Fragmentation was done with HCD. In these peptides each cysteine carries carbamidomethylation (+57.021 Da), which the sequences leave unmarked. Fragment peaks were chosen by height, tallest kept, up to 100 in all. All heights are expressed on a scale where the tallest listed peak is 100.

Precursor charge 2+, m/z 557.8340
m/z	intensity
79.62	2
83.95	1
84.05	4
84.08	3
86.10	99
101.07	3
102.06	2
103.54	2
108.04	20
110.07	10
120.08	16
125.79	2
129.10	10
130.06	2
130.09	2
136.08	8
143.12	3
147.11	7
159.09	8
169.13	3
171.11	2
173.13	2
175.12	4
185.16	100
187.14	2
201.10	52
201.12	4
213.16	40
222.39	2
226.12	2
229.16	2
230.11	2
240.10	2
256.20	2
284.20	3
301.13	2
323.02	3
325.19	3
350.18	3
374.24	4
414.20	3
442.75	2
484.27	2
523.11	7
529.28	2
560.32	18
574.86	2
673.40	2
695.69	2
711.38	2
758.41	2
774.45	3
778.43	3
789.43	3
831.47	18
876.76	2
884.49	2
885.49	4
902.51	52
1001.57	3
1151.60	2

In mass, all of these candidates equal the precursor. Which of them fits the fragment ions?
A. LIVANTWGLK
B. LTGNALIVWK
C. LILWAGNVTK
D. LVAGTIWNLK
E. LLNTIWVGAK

Which one? D, LVAGTIWNLK.

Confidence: 99%
Assigned peaks: 84.08 Imm-K-NH3 | 86.10 Imm-L/I | 129.10 y(1)-H2O | 130.09 y(1)-NH3 | 143.12 int. VA-CO | 147.11 y(1) | 159.09 Imm-W | 171.11 int. VA | 185.16 a(2) | 213.16 b(2) | 230.11 int. AGT | 256.20 a(3) | 284.20 b(3) | 301.13 int. WN | 374.24 y(3) | 442.75 y(8)-H2O^2 | 560.32 y(4) | 673.40 y(5) | 774.45 y(6) | 831.47 y(7) | 884.49 y(8)-H2O | 885.49 y(8)-NH3 | 902.51 y(8) | 1001.57 y(9)